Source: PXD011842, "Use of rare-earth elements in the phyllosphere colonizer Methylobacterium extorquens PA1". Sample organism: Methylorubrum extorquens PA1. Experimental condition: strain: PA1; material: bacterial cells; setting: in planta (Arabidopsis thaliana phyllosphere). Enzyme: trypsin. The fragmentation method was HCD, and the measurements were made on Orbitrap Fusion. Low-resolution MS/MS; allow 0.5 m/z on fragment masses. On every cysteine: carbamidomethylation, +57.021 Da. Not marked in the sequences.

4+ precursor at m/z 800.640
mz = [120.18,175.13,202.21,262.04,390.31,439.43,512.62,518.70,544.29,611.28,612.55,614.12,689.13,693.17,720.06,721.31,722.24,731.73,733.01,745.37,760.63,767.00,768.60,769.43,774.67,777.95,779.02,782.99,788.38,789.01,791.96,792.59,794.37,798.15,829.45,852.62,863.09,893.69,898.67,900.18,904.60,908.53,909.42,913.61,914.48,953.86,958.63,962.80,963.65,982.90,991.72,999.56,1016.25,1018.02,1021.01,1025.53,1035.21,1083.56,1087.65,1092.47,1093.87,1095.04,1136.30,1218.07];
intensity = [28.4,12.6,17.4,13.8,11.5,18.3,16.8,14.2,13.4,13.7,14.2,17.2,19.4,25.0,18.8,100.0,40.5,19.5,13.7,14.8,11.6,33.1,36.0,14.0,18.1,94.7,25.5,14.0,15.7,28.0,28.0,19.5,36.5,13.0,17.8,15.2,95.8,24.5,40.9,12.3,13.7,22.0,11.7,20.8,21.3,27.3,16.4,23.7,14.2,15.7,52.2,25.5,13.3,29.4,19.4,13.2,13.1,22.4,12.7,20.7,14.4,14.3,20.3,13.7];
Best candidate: THTSNVETFNSGEAGILGYVDEDRVVFSR (almost certain, 99%)
Modifications: none | Calculated monoisotopic mass: 3198.5218 Da | Matched intensity: 31% | Bonds covered: 11 of 28 | Neutral mass: 3198.531 Da | Order taken from the database: T1-F9, G12-E13, V20-F27
Ions assigned: [(120.18, "imm(F)"), (175.13, "y1"), (262.04, "y2"), (611.28, "y10++"), (721.31, "y12++"), (745.37, "y6-H2O"), (767.00, "b15++"), (863.09, "y15++"), (898.67, "y16++"), (908.53, "b18++"), (991.72, "y18++"), (1035.21, "y19++"), (1092.47, "y20++")]